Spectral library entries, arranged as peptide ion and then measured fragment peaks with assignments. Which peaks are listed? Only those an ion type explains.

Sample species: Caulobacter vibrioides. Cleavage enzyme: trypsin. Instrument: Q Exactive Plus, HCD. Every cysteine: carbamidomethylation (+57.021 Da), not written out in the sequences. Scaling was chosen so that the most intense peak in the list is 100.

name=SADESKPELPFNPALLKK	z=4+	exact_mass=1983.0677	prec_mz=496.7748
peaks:
141.066; 6 "b2-H2O"
141.102; 24 "internal PA-CO"
147.113; 20 "y1"
159.076; 90 "b2"
169.098; 31 "internal PA"
187.071; 7 "internal AD"
199.107; 6 "internal PE-CO"
216.135; 20 "internal SK"
217.082; 28 "internal ES"
217.134; 44 "internal PF-CO"
227.103; 44 "internal PE"
242.186; 26 "internal LK"
245.077; 31 "internal DE"
245.129; 23 "internal PF"
274.103; 25 "b3"
275.208; 35 "y2"
282.181; 46 "internal PAL"
332.109; 14 "internal DES"
335.236; 51 "y6++"
340.187; 40 "internal PEL"
359.171; 55 "internal PFN"
388.291; 19 "y3"
395.265; 20 "internal PALL"
403.145; 5 "b4"
468.281; 19 "internal KPEL"
501.377; 47 "y4"
514.319; 25 "y9++"
523.357; 8 "internal PALLK"
572.415; 25 "y5"
669.464; 100 "y6"
766.487; 21 "y7-NH3"
783.508; 33 "y7"
844.374; 6 "b8"
913.553; 14 "y8-NH3"
930.579; 7 "y8"
939.442; 6 "b9-H2O"
957.446; 29 "b9"
1010.602; 16 "y9-NH3"
1027.623; 25 "y9"
//
Chance of being right: 99%

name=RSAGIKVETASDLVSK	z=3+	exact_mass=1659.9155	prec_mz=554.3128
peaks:
129.102; 100 "y1-H2O"
130.086; 14 "y1-NH3"
147.113; 39 "y1"
234.145; 30 "y2"
347.721; 18 "b7-H2O++"
356.727; 13 "b7++"
372.197; 10 "b4"
457.289; 17 "a5"
485.284; 35 "b5"
608.319; 17 "b12++"
613.381; 37 "b6"
820.447; 17 "y8"
949.493; 11 "y9"
//
Chance of being right: 99%

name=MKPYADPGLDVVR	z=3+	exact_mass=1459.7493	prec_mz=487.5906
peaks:
104.053; 34 "imm. M"
129.112; 5 "imm. R"
136.076; 100 "imm. Y"
158.092; 6 "y1-NH3"
175.119; 55 "y1"
257.160; 12 "y2-NH3"
260.142; 11 "b2"
274.188; 22 "y2"
332.161; 23 "internal PYA"
350.136; 14 "internal YAD"
373.255; 54 "y3"
378.224; 43 "y7++"
383.192; 10 "internal DPGL"
447.186; 86 "internal PYAD"
601.366; 32 "y5"
658.389; 66 "y6"
706.323; 17 "b6"
755.440; 63 "y7"
860.398; 15 "b8"
941.500; 5 "y9"
//
Chance of being right: 99%